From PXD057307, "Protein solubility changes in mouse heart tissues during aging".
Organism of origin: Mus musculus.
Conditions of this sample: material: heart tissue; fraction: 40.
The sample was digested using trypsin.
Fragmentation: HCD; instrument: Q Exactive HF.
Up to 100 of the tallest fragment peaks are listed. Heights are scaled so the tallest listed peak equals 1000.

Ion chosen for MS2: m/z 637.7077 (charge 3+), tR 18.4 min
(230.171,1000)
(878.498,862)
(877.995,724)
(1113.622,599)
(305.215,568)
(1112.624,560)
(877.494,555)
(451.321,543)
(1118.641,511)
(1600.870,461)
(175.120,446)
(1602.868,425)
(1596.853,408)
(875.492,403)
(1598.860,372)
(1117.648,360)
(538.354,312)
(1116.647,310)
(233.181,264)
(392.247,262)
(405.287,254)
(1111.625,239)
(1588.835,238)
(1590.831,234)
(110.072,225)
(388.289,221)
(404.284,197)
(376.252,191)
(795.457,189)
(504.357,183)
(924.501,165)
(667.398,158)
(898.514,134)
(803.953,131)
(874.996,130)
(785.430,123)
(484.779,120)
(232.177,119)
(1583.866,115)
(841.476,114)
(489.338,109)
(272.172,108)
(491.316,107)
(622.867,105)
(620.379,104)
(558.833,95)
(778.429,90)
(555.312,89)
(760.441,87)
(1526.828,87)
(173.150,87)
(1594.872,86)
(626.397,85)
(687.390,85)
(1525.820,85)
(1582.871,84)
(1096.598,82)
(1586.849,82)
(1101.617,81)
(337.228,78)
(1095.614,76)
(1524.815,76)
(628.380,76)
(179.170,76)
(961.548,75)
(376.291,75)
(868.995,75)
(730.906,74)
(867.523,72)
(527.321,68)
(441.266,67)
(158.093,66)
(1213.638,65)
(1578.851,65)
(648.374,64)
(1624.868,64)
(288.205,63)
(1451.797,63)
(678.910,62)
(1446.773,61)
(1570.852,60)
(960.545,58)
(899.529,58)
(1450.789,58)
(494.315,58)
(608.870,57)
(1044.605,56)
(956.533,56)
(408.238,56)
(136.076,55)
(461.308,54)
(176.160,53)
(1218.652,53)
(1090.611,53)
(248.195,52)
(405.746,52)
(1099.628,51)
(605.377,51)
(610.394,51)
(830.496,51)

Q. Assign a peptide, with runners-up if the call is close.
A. (+304.21)-SYK(+304.21)EQESK(+304.21)
Confidence in the match: very high

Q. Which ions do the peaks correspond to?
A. 136.076 is Imm-Y, 305.215 is intact tag, 392.247 is b1, 451.321 is y1, 494.315 is b3²⁺, 527.321 is a2, 538.354 is y2, 555.312 is b2, 558.833 is b4²⁺, 622.867 is b5²⁺, 667.398 is y3, 678.910 is y6²⁺, 687.390 is b6²⁺, 730.906 is b7²⁺, 760.441 is y7²⁺, 778.429 is y4-NH3, 795.457 is y4, 924.501 is y5, 1099.628 is b4-NH3, 1116.647 is b4, 1117.648 is b4 iso1

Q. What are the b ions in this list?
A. b1, b2, b3, b4, b5, b6 and b7.

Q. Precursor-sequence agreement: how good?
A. We calculate m/z 637.7050, so the error is +4.3 ppm.

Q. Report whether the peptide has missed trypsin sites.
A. Total missed: 1 (after K3).

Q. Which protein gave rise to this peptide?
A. DNA-directed RNA polymerase II subunit RPB2 (Polr2b, Q8CFI7), residues 813 to 820.